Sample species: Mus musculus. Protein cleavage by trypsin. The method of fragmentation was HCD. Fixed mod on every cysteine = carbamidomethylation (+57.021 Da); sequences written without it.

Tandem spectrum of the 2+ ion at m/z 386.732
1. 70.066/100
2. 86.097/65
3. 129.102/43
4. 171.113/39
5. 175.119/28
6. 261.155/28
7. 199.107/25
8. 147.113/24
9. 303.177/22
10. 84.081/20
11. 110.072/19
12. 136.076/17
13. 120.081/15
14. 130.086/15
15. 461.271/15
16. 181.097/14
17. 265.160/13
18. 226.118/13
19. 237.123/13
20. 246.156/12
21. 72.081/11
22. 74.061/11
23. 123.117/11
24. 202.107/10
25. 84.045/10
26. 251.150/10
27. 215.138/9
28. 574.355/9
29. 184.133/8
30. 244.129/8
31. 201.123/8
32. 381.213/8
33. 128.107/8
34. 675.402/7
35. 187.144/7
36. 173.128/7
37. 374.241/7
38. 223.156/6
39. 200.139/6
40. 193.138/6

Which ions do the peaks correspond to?
147.113 -> y1 +K; 374.241 -> y3 +QV; 461.271 -> y4 +S; 215.138 -> b2 +LT; 129.102 -> y1-H2O; 130.086 -> y1-NH3; 381.213 -> b4-H2O; 187.144 -> a2; 70.066 -> imm(P); 72.081 -> imm(V); 74.061 -> imm(T); 84.045 -> imm(Q-NH3); 84.081 -> imm(K-NH3); 86.097 -> imm(L/I)

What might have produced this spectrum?
LTPSQVK
Confidence in the match: 0.98

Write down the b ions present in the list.
b2.